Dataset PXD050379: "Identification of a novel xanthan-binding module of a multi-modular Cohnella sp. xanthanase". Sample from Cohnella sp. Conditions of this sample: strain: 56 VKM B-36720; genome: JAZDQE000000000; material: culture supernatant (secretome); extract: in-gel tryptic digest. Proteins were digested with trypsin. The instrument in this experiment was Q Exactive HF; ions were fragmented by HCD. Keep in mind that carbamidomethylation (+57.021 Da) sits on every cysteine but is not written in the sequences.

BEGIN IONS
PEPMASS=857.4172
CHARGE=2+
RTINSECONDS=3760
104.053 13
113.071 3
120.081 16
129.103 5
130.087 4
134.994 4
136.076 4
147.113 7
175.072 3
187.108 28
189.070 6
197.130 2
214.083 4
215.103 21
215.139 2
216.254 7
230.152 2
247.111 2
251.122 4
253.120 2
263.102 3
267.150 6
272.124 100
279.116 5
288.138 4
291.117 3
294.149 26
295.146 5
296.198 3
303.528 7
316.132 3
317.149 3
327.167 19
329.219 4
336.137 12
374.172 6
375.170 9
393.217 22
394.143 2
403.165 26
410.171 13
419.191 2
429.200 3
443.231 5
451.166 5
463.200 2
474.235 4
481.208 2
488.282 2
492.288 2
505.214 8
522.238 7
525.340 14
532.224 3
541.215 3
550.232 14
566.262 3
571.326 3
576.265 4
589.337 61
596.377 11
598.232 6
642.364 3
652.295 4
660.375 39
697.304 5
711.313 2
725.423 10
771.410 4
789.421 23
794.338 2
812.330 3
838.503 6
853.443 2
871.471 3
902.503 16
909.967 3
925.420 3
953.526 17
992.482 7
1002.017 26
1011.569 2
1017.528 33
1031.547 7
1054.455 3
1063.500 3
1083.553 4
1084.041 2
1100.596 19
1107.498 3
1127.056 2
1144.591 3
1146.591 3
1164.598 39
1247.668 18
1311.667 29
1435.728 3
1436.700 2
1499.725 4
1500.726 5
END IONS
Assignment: DVGMFFDLEAPVVM(ox)K
Match probability: 0.99
Could also be: -
Calculated mass: 1712.8154 Da | Error: +2.6 ppm | Intensity explained: 79% | Bond coverage: 13 of 14 | Precursor neutral mass: 1712.820 Da | Order not fixed by the main ion series: D1-V2
Peaks accounted for:
- 147.113: y1
- 294.149: y2
- 393.217: y3
- 492.288: y4
- 589.337: y5
- 660.375: y6
- 789.421: y7
- 902.503: y8
- 1017.528: y9
- 1164.598: y10
- 1311.667: y11
- 1499.725: y13
- 215.103: b2
- 272.124: b3
- 403.165: b4
- 550.232: b5
- 697.304: b6
- 812.330: b7
- 925.420: b8
- 1054.455: b9
- 129.103: y1-H2O
- 130.087: y1-NH3
- 230.152: y2-CH4SO
- 329.219: y3-CH4SO
- 525.340: y5-CH4SO
- 596.377: y6-CH4SO
- 725.423: y7-CH4SO
- 771.410: y7-H2O
- 838.503: y8-CH4SO
- 953.526: y9-CH4SO
- 1100.596: y10-CH4SO
- 1146.591: y10-H2O
- 1247.668: y11-CH4SO
- 1435.728: y13-CH4SO
- 532.224: b5-H2O
- 187.108: a2
- 375.170: a4
- 522.238: a5
- 189.070: GM internal
- 197.130: PV internal
- 247.111: VM(ox) internal
- 251.122: MF-CO internal
- 263.102: FD internal
- 267.150: FF-CO internal
- 279.116: MF internal
- 288.138: VGM internal
- 295.146: FF internal
- 296.198: PVV internal
- 336.137: GMF internal
- 410.171: FFD internal
- 429.200: DLEA internal
- 443.231: PVVM(ox) internal
- 541.215: MFFD internal
- 104.053: imm M
- 120.081: imm F
- 1500.726: y13 13C